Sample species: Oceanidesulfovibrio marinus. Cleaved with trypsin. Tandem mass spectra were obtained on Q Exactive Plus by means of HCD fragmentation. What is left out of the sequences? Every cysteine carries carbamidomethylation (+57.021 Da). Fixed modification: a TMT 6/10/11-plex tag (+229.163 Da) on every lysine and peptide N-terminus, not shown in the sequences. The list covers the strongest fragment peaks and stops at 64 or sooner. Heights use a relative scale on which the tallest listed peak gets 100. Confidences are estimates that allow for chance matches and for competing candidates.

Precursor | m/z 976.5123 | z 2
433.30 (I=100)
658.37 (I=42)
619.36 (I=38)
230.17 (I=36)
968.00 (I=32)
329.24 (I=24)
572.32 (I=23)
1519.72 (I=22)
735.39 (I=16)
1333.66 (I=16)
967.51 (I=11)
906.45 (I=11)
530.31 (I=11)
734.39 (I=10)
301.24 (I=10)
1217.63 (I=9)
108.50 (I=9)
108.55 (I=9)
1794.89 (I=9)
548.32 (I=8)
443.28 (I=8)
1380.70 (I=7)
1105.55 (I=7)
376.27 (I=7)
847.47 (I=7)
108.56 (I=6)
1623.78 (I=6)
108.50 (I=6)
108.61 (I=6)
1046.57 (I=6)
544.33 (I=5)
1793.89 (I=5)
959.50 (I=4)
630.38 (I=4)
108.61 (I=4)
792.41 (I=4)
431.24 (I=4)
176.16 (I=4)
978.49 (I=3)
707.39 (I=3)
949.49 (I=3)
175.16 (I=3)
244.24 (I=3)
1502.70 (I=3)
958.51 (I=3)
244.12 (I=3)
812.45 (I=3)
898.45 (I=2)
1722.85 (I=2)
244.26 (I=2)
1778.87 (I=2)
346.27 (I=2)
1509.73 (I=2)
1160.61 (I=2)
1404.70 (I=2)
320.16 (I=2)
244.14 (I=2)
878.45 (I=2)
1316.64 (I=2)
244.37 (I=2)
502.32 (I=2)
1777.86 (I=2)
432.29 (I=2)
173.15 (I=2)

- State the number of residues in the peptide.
  Residues: 14.

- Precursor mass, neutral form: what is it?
  With 1.00728 as the proton mass, (m/z − 1.00728) × 2 = 1951.010 Da.

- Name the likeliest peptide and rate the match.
  VNEYGNAQLDADGK
Reliability: confident

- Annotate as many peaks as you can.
  376.27 = y1, 433.30 = y2, 548.32 = y3, 619.36 = y4, 734.39 = y5, 847.47 = y6, 1046.57 = y8, 1160.61 = y9, 1217.63 = y10, 1380.70 = y11, 1509.73 = y12, 1623.78 = y13, 329.24 = b1, 443.28 = b2, 572.32 = b3, 735.39 = b4, 792.41 = b5, 906.45 = b6, 1105.55 = b8, 1333.66 = b10, 1404.70 = b11, 1519.72 = b12, 530.31 = y3-H2O, 958.51 = y7-NH3, 1316.64 = b10-NH3, 1502.70 = b12-NH3, 301.24 = a1, 544.33 = a3, 707.39 = a4, 878.45 = a6, 967.51 = precursor-H2O²⁺, 968.00 = precursor-NH3²⁺, 230.17 = tag ion

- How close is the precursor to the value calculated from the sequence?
  From the calculated m/z, 976.5099, an error of +2.4 ppm follows.

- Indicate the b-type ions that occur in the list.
  b1, b2, b3, b4, b5, b6, b8, b10, b11 and b12.

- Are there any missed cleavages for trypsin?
  None.